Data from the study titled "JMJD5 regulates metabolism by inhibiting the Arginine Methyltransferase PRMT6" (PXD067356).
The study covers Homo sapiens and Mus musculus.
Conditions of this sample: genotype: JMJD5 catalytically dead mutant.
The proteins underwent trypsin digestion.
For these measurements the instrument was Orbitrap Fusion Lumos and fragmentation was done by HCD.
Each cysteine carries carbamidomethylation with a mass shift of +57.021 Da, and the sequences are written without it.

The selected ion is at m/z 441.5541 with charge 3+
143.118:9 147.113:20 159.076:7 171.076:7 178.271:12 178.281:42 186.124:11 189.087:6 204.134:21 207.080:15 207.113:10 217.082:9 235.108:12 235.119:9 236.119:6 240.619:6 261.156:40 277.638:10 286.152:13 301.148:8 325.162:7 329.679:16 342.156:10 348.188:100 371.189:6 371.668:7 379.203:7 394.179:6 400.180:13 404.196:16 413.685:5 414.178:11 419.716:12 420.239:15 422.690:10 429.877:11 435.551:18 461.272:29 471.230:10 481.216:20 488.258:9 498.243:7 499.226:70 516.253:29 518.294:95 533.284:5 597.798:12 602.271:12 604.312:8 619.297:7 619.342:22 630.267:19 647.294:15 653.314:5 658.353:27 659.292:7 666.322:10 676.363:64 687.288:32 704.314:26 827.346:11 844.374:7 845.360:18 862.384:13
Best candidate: QGRSSMGTGLSGGK
Match probability: 0.99
Chemical formula: C51H91N19O20S
Calculated mass: 1321.6408 Da
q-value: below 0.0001
Order taken from the database: G2-S5
Fragment assignments: 147.113 is y1 | 204.134 is y2 | 261.156 is y3 | 348.188 is y4 | 461.272 is y5 | 518.294 is y6 | 619.342 is y7 | 676.363 is y8 | 597.798 is y13++ | 516.253 is b5 | 647.294 is b6 | 704.314 is b7 | 862.384 is b9 | 186.124 is y2-H2O | 658.353 is y8-H2O | 329.679 is y8-H2O++ | 325.162 is b3-NH3 | 498.243 is b5-H2O | 499.226 is b5-NH3 | 630.267 is b6-NH3 | 687.288 is b7-NH3 | 394.179 is b8-H2O++ | 844.374 is b9-H2O | 845.360 is b9-NH3 | 422.690 is b9-H2O++ | 488.258 is a5 | 619.297 is a6 | 435.551 is p-H2O+++ | 159.076 is internal GT